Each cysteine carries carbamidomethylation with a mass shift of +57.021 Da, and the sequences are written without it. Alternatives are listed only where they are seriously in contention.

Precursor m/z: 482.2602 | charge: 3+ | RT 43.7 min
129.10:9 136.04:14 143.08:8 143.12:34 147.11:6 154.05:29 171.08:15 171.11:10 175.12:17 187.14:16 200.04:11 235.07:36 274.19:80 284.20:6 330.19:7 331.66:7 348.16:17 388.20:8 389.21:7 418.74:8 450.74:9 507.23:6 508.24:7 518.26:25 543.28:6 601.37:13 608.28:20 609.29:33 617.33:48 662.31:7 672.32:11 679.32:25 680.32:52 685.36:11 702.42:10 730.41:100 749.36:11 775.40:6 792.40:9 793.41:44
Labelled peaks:
147.11  y1
601.37  y6
702.42  y7
543.28  b5
672.32  b6
129.10  y1-18
Match: KLEGDEATGANIVK, 90%
Bonds covered: 5 of 13
From protein: Chaperonin GroEL 2 (groEL2, P9WPE7)
Location: 428-441
Species: Mycobacterium tuberculosis
Observed mass: 1443.759 Da
Cleavage: one end was not made by the enzyme
Order not fixed by the main ion series: K1-D5, G9-V13

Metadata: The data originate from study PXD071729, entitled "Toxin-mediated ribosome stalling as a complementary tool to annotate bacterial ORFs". The sample was prepared from Mycobacterium tuberculosis H37Rv. The proteins underwent trypsin digestion. Tandem mass spectra were obtained on Orbitrap Eclipse.